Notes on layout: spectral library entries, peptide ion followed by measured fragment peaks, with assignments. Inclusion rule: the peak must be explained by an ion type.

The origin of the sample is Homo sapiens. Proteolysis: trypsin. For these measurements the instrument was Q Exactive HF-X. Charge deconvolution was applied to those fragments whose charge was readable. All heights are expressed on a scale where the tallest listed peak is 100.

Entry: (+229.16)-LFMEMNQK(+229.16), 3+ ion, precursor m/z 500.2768
102.05 15 (imm. E)
104.05 44 (imm. M)
120.08 100 (imm. F)
230.17 88 (cleaved tag)
315.26 13 (a1)
343.25 38 (b1)
376.28 74 (y1)
462.33 9 (a2)
487.31 19 (y2-NH3)
490.32 81 (b2)
504.33 22 (y2)
593.37 9 (a3)
601.35 13 (y3-NH3)
618.38 15 (y3)
621.36 43 (b3)
722.41 20 (a4)
732.39 6 (b4-H2O)
750.41 52 (b4)
Estimated probability: 99%

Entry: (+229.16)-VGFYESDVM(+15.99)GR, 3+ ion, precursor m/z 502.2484
102.05 20 (imm. E)
120.08 32 (imm. F)
136.08 94 (imm. Y)
158.09 7 (y1-NH3)
175.12 27 (y1)
230.17 100 (cleaved tag)
232.14 8 (y2)
301.24 6 (a1)
315.18 10 (y3-CH4SO)
329.24 14 (b1)
386.26 42 (b2)
414.25 21 (y4-CH4SO)
505.33 34 (a3)
529.27 9 (y5-CH4SO)
533.33 69 (b3)
616.30 26 (y6-CH4SO)
668.40 9 (a4)
680.30 9 (y6)
696.39 16 (b4)
745.35 9 (y7-CH4SO)
Estimated probability: 99%